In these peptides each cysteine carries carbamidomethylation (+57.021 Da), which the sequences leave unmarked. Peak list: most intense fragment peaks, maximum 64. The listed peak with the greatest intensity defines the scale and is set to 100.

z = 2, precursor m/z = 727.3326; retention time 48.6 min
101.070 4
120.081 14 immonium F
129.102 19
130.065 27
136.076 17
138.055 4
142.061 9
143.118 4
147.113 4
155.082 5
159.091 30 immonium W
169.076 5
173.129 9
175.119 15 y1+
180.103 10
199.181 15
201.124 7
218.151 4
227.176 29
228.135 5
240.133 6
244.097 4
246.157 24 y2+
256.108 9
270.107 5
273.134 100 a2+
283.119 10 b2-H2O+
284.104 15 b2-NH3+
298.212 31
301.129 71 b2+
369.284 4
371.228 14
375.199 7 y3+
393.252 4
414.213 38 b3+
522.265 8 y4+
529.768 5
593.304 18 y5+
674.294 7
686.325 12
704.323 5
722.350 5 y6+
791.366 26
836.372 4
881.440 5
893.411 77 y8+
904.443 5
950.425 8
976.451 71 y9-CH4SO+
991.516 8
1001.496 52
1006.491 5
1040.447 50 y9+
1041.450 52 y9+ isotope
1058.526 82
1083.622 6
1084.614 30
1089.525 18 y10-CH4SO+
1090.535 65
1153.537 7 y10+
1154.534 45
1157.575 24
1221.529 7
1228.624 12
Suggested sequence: NWIM[+15.9949]GNEAFEAR
Certainty: 99%
PTMs: oxidation on M4 | Mass error: +3.5 ppm | Bond coverage: 9 of 11 | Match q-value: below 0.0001 | Protein match: Pigment biosynthesis protein Ayg1 (SMACR_06814, A0A8S8ZN73) | Protein's organism: Sordaria macrospora | Neutral mass: 1452.651 Da | Order not shown by the fragments: N1-W2, G5-N6
Likely also present: LLAVGPLSENTGQR (2+), giving 227.18 b2+; 298.21 b3+; 791.37 y7+; 904.44 y8+; 1001.50 y9+; 1058.53 y10+; 1228.62 y12+

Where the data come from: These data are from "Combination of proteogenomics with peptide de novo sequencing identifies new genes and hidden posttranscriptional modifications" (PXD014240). Sample source (organism): Sordaria macrospora. The sample: strain: R19027 (wild type); genotype: wild type; genome: PRJNA391581; material: mycelium; time: 7 days; medium: BMM liquid medium; method: trypsin digestion, pH 8. Peptides were generated by digestion with trypsin.